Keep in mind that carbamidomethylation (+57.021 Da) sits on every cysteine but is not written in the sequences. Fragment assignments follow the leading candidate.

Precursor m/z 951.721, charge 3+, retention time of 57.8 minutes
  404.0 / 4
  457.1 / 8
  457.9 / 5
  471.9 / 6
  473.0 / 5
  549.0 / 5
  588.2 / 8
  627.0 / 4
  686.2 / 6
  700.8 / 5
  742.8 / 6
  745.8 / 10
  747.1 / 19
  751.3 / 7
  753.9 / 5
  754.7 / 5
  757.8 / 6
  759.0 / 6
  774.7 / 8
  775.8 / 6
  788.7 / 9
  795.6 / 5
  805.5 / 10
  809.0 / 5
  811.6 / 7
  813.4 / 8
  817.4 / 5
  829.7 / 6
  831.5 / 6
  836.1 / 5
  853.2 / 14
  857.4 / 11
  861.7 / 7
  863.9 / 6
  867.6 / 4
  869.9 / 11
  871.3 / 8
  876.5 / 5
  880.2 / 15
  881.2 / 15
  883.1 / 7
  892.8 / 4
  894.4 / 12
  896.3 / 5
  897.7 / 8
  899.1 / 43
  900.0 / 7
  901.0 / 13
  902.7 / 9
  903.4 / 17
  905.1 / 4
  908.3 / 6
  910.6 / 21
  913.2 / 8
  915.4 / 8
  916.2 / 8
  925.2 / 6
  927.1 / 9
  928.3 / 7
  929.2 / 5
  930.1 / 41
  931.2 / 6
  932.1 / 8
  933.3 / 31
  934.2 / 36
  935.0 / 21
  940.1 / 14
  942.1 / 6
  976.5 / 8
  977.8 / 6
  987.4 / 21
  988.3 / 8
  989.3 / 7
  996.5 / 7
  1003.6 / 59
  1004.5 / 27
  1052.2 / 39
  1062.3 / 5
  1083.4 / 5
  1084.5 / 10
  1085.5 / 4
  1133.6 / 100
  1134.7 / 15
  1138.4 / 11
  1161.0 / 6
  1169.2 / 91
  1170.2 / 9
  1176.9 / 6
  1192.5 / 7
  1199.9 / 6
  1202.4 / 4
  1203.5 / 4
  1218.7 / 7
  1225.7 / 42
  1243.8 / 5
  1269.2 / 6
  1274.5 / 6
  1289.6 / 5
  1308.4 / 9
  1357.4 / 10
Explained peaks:
mz,ion
813.4,y6+
976.5,y7+ +Y
1308.4,y11+
881.2,y16++
930.1,y17++ +P
987.4,y18++ +D
1052.2,y19++ +E
1133.6,y20++ +Y
1169.2,y21++ +A
1225.7,y22++ +L
588.2,b6+
751.3,b7+ +Y
880.2,b8+ +E
809.0,b16++
1274.5,b24++
Best hit: GDACLAYEDPSAAHSAGGFYNDYDMR
Posterior probability: 0.90
Chemical formula: C121H169N33O44S2
Calculated monoisotopic mass: 2852.1443 Da
Backbone bonds with an ion: 12 of 25
Measured neutral mass: 2852.141 Da
Order not shown by the fragments: G1-C4, S11-S15, G17-F19, N21-D24, M25-R26

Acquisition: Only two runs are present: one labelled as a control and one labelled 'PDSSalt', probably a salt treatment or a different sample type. Enzyme: trypsin. The data were collected using CID fragmentation. Expect fragment mass errors of up to 0.5 m/z.